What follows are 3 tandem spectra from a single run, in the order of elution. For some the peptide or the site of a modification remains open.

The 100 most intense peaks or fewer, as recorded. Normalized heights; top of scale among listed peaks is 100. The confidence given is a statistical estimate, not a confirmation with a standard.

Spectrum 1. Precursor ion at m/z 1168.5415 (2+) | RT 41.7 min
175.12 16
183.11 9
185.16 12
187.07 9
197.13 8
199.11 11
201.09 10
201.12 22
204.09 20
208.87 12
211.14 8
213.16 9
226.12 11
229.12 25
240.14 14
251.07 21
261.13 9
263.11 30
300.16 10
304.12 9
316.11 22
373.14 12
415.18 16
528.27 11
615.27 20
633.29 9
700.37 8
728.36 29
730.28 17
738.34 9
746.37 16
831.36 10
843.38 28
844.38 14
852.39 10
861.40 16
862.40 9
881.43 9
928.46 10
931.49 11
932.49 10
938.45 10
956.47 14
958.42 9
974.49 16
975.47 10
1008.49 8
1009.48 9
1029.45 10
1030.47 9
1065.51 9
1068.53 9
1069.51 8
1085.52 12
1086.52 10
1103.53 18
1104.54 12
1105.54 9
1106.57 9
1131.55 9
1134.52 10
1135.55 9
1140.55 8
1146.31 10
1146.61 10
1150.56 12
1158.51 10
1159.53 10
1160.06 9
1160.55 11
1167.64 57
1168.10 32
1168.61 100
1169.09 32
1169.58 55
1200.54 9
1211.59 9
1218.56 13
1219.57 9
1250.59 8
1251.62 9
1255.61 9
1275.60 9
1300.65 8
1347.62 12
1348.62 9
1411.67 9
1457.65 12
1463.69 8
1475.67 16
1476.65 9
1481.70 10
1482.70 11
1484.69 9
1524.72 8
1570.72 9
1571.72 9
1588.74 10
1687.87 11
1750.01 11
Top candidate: EKM(+15.99)DLIDLEDEQIDAEVLDS [confident, 99%]
Elemental formula: C97H158N22O42S | Matched intensity: 30% | Cleavages seen: 10 of 19 | Precursor neutral mass: 2335.068 Da
Ion assignments: {"728.36": "b6-18", "843.38": "b7-18", "316.11": "int. DAE", "615.27": "b5-18", "1103.53": "b9", "861.40": "b7", "746.37": "b6", "415.18": "int. DAEV", "1475.67": "b12", "974.49": "b8", "844.38": "b7-18+i", "956.47": "b8-18", "240.14": "b2-18", "1218.56": "b10", "1085.52": "b9-18", "373.14": "int. DEQ", "1347.62": "b11", "1104.54": "b9+i", "1457.65": "b12-18", "1588.74": "b13", "300.16": "int. IDA", "1086.52": "b9-18+i", "852.39": "b14^2", "738.34": "b12^2", "1219.57": "b10+i", "1571.72": "b13-18+i", "1105.54": "b9+2i", "1200.54": "b10-18", "633.29": "b5", "1348.62": "b11+i", "1570.72": "b13-18"}

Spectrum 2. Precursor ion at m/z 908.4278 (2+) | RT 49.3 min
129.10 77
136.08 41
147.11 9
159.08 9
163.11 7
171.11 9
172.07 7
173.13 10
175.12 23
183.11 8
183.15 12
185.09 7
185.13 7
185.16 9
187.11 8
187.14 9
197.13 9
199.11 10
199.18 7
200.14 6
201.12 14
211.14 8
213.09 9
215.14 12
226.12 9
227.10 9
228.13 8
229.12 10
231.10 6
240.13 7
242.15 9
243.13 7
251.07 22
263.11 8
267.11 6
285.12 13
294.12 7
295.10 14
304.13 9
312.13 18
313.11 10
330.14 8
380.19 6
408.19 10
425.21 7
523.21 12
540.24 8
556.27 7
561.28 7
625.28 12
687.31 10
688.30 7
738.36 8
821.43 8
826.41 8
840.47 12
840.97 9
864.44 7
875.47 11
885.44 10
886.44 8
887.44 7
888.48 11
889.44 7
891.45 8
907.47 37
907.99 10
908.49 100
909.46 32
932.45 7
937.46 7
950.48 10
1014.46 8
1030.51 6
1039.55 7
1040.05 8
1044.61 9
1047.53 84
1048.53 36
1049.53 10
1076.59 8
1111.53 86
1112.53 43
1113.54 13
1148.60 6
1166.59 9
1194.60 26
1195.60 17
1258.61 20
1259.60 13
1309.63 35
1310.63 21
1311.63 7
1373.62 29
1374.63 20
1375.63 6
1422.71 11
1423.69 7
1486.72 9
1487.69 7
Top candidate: GNGTIDFPEFLTM(+15.99)MAR [tentative, 50%]; else GNGTIDFPEFLTMM(+15.99)AR [tentative, 45%]
Same sequence; the site is what is uncertain.
Precursor neutral mass: 1814.841 Da
Ion assignments for the leading candidate: {"1111.53": "y9", "1047.53": "y9-64", "1112.53": "y9+i", "1048.53": "y9-64+i", "1309.63": "y11-64", "1373.62": "y11", "1194.60": "y10-64", "175.12": "y1", "1310.63": "y11-64+i", "1258.61": "y10", "1374.63": "y11+i", "312.13": "b4-18", "1195.60": "y10-64+i", "1113.54": "y9+2i", "625.28": "y5", "1422.71": "y12-64", "1049.53": "y9-64+2i", "950.48": "y8-64", "885.44": "y7", "313.11": "b4-17", "687.31": "y11^2", "1486.72": "y12", "1014.46": "y8", "540.24": "b6-18", "886.44": "y7+i", "821.43": "y7-64", "738.36": "y6", "330.14": "b4", "887.44": "y7+2i", "561.28": "y5-64", "1311.63": "y11-64+2i", "688.30": "b7-17", "556.27": "y9^2", "425.21": "b5-18", "172.07": "b2", "1375.63": "y11+2i"}

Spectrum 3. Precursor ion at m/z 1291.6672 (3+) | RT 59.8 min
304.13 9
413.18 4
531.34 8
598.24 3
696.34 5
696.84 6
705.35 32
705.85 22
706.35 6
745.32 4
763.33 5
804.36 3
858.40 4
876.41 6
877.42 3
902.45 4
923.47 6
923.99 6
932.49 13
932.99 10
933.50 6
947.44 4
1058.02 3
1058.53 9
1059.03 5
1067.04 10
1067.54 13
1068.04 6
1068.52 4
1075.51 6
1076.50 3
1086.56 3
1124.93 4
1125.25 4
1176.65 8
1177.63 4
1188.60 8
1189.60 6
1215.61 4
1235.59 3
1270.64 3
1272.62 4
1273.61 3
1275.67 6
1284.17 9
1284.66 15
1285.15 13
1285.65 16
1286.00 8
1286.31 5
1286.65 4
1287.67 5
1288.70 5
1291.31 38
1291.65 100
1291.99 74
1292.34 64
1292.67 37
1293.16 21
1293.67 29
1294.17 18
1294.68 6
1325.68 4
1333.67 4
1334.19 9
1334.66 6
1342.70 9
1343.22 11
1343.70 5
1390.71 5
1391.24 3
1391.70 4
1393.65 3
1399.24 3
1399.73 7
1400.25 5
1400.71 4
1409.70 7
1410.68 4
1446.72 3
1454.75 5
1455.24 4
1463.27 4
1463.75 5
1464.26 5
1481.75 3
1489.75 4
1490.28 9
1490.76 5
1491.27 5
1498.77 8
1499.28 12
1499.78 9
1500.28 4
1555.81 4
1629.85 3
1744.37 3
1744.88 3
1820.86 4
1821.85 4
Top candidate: AGSAVDDFIAQLVPLLEPGDIIIDGGNSEYRDSIRR as its M+1 isotope [fairly confident, 90%]
Elemental formula: C169H271N47O57 | Matched intensity: 36% | Cleavages seen: 10 of 35 | Precursor neutral mass: 3871.980 Da (M+1 peak)
Ion assignments: {"705.35": "y12^2", "705.85": "y12^2+i", "1284.66": "y23-17^2", "1067.54": "y19^2+i", "932.49": "y16^2", "1499.28": "y27^2+i", "1067.04": "y19^2", "932.99": "y16^2+i", "1058.53": "y19-17^2", "1499.78": "y27^2+2i", "1342.70": "y24^2", "1284.17": "y23-18^2", "1334.19": "y24-17^2", "1490.28": "y27-17^2", "1188.60": "b12", "1498.77": "y27^2", "531.34": "y4", "1399.73": "y25^2+i", "1409.70": "y12", "1075.51": "b11", "706.35": "y12^2+2i", "876.41": "b9", "696.84": "y12-17^2", "923.47": "y16-18^2", "1189.60": "b12+i", "933.50": "y16^2+2i", "1068.04": "y19^2+2i", "923.99": "y16-17^2", "1334.66": "y11-18", "696.34": "y12-18^2", "1454.75": "y26-17^2", "763.33": "b8", "1287.67": "b13", "1390.71": "y25-17^2", "1059.03": "y19-17^2+i", "947.44": "b10", "858.40": "b9-18", "1500.28": "y27^2+3i", "745.32": "b8-18", "1463.27": "y26^2", "877.42": "b9+i", "1270.64": "b13-17", "1399.24": "y25^2", "1058.02": "y19-18^2", "598.24": "b7-18"}

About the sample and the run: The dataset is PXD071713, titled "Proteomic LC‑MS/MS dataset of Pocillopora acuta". The sample is from Pocillopora acuta. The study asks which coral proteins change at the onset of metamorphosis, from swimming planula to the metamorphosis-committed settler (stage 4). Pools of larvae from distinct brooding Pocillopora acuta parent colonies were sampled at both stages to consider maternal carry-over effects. Recorded for this sample: material: whole larvae (pool of 10); time: planula larva. Digested with trypsin. Instrument = Q Exactive HF; fragmentation = HCD.